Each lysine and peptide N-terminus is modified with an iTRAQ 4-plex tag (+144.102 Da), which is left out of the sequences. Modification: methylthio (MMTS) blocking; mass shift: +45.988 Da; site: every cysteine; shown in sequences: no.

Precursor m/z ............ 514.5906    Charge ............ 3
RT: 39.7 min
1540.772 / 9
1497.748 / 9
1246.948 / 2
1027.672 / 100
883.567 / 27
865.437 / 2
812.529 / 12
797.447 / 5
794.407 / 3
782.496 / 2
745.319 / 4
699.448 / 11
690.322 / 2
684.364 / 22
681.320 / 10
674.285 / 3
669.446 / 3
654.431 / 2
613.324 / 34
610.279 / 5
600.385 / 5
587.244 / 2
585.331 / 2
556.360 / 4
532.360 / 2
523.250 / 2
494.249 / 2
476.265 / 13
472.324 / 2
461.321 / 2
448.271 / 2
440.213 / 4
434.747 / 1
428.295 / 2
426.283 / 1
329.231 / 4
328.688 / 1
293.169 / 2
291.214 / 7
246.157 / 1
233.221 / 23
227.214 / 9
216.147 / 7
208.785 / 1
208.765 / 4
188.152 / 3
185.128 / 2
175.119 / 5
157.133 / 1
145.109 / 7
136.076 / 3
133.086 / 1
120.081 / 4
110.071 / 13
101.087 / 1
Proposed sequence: MSLHALASM(ox)CK - almost certain, 99%
Mods: oxidation on M9
Molecular formula: C58[13C]6H112N16[15N]2O17S4
Calculated mass: 1540.7478 Da
Error: +1.4 ppm
Protein match: Bifunctional inhibitor/plant lipid transfer protein/seed storage helical domain-containing protein (LOC123150303, A0A3B6RB62)
Location: 242-252
Taxon: Triticum aestivum
Stretches of unproven order: M1-L3
What each peak is: {"y1": 291.214, "y2": 440.213, "y3": 587.244, "y4": 674.285, "y5": 745.319, "b3": 476.265, "b4": 613.324, "b5": 684.364, "b6": 797.447, "b7++": 434.747, "y3-CH4SO": 523.250, "y4-CH4SO": 610.279, "y5-CH4SO": 681.320, "y6-CH4SO": 794.407, "y7-CH4SO": 865.437, "a3": 448.271, "a4": 585.331, "imm H": 110.071, "cleaved tag": 145.109}

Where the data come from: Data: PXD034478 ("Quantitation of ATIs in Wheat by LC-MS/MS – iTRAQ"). The study's record names Triticum aestivum and Triticum turgidum subsp. durum. Recorded for this sample: material: wholemeal flour (grain); extract: total extractable protein (50% 1-propanol, Tris-HCl, DTT), tryptic peptides; itraq mix: control cultivar (114, 116) and ATI-silenced line (115, 117). The proteins had been digested by trypsin. Recorded on Q Exactive HF.